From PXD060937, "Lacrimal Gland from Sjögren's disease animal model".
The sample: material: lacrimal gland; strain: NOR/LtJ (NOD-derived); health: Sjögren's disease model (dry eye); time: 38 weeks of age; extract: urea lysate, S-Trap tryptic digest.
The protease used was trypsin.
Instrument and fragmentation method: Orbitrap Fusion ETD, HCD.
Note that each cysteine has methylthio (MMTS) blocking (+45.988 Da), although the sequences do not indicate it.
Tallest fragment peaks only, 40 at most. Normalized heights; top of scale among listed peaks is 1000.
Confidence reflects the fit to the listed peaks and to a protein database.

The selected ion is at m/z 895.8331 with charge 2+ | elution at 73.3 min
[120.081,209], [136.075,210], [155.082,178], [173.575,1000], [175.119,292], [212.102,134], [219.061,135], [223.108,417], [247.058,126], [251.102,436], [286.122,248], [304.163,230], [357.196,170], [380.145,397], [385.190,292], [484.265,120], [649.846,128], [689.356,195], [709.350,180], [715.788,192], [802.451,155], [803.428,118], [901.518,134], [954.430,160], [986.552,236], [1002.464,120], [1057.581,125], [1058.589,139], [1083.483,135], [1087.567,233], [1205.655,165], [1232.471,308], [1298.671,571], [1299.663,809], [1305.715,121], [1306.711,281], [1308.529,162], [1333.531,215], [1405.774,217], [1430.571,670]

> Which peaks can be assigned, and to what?
y1 175.119, y5 709.350, y7 954.430, y8 1083.483, y9 1232.471, y10 1333.531, y11 1430.571, y11^2 715.788, b2 247.058, a2 219.061, Imm-F 120.081

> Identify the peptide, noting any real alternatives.
CPNPTCENMNFSWR [99%]

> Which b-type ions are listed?
b2.

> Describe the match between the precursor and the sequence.
Calculated m/z 895.8324 implies an error of +0.7 ppm.